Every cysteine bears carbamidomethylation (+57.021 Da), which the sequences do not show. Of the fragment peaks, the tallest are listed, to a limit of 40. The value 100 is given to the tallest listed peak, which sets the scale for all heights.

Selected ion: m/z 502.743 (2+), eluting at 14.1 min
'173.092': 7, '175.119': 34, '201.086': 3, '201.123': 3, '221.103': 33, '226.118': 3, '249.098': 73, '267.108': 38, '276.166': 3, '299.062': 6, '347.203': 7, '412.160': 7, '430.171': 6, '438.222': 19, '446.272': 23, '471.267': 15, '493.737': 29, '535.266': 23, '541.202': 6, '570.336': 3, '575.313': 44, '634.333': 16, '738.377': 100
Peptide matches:
* EHYEVATR	secure
Modified residues: none | Molecular formula: C43H65N13O15 | Precursor neutral mass: 1003.471 Da | Residues the ladder does not order: none
What each peak is:
'173.092': 7 "internal AT", '175.119': 34 "y1", '201.086': 3 "unassigned", '201.123': 3 "unassigned", '221.103': 33 "unassigned", '226.118': 3 "unassigned", '249.098': 73 "b2-18", '267.108': 38 "b2", '276.166': 3 "y2", '299.062': 6 "unassigned", '347.203': 7 "y3", '412.160': 7 "b3-18", '430.171': 6 "b3", '438.222': 19 "y7^2+", '446.272': 23 "y4", '471.267': 15 "unassigned", '493.737': 29 "precursor-18^2+", '535.266': 23 "unassigned", '541.202': 6 "b4-18", '570.336': 3 "unassigned", '575.313': 44 "y5", '634.333': 16 "unassigned", '738.377': 100 "y6"

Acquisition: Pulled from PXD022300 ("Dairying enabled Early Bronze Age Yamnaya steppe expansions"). The sample: organism: Homo sapiens; material: dental calculus (ancient). Proteins were subjected to digestion with trypsin. Which instrument? Q Exactive HF.